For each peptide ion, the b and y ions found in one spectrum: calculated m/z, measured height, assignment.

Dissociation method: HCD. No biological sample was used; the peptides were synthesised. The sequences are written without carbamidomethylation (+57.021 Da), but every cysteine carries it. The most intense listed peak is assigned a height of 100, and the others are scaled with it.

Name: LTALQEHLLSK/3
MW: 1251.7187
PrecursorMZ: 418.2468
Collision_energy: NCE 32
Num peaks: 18
147.113 43 y1
215.139 41 b2
234.145 100 y2
286.176 11 b3
299.190 5 y5²⁺
347.229 48 y3
427.740 17 y7²⁺
460.313 44 y4
484.282 73 y8²⁺
519.801 42 y9²⁺
570.325 22 y10²⁺
597.372 71 y5
726.414 96 y6
793.420 18 b7
854.473 95 y7
906.504 7 b8
967.557 45 y8
1038.594 2 y9

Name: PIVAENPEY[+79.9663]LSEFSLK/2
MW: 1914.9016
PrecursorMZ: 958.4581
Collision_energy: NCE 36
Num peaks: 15
147.113 18 y1
211.144 100 b2
260.197 6 y2
310.213 33 b3
347.229 20 y3
381.250 13 b4
494.297 28 y4
510.292 15 b5
623.340 8 y5
646.794 14 y10²⁺
710.372 18 y6
823.456 14 y7
1066.486 7 y8
1292.581 37 y10
1293.576 6 b11

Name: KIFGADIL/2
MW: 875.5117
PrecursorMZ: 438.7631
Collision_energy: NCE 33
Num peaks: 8
132.102 82 y1
242.186 7 b2
245.186 6 y2
389.255 7 b3
446.276 3 b4
517.313 17 b5
632.340 100 b6
745.424 20 b7